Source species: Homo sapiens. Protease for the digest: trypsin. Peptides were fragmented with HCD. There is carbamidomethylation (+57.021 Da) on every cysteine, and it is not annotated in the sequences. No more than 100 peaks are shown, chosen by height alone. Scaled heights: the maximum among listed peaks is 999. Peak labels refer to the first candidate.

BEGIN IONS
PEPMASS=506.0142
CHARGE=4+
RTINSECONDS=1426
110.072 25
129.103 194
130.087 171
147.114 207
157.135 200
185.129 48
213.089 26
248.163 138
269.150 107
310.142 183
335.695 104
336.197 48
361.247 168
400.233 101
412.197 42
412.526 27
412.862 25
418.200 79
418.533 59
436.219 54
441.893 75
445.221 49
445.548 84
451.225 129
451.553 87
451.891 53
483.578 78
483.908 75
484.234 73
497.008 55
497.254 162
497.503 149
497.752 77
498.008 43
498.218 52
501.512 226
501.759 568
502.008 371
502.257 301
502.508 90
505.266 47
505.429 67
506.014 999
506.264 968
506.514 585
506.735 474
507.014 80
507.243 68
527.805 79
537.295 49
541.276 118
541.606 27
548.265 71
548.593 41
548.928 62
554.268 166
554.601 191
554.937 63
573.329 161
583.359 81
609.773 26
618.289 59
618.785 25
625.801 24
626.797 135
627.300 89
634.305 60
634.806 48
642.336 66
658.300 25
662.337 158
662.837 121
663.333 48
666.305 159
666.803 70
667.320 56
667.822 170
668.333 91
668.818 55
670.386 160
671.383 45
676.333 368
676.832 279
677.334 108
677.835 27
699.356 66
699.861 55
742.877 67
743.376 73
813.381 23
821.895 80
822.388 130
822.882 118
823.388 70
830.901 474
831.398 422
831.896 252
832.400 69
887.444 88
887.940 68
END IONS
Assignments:
- 110.072: imm(H)
- 129.103: y1-18
- 130.087: y1-17
- 147.114: y1
- 213.089: int PD
- 248.163: y2
- 269.150: b4^2
- 310.142: int PPD
- 335.695: y6^2
- 336.197: y6^2 iso1
- 361.247: y3
- 400.233: b3
- 418.200: b10^3
- 418.533: b10^3 iso1
- 451.225: b11^3
- 483.578: b12^3
- 483.908: b12^3 iso1
- 501.512: prec-18^4
- 501.759: prec-17^4
- 502.008: prec-17^4 iso1
- 502.257: prec-17^4 iso2
- 502.508: prec-17^4 iso3
- 506.014: prec^4
- 506.264: prec^4 iso1
- 506.514: prec^4 iso2
- 527.805: y9^2
- 537.295: b4
- 541.276: y14^3
- 541.606: y14^3 iso1
- 554.268: b14^3
- 554.601: b14^3 iso1
- 554.937: b14^3 iso2
- 573.329: y5
- 618.289: b10-17^2
- 618.785: b10-17^2 iso1
- 626.797: b10^2
- 627.300: b10^2 iso1
- 642.336: y11^2
- 667.320: b11-18^2
- 667.822: b11-17^2
- 670.386: y6
- 671.383: y6 iso1
- 676.333: b11^2
- 676.832: b11^2 iso1
- 677.334: b11^2 iso2
- 677.835: b11^2 iso3
- 699.356: y12^2
- 699.861: y12^2 iso1
- 742.877: y13^2
- 743.376: y13^2 iso1
- 821.895: b14-18^2
- 822.388: b14-17^2
- 822.882: b14-17^2 iso1
- 823.388: b14-17^2 iso2
- 830.901: b14^2
- 831.398: b14^2 iso1
- 831.896: b14^2 iso2
- 832.400: b14^2 iso3
- 887.444: b15^2
- 887.940: b15^2 iso1
ID: KRDHSNNDREVPPDLTK (99%)
Calculated monoisotopic mass: 2020.0086 Da
Residues the ladder does not order: K1-D3, N7-D8, R9-E10, P13-D14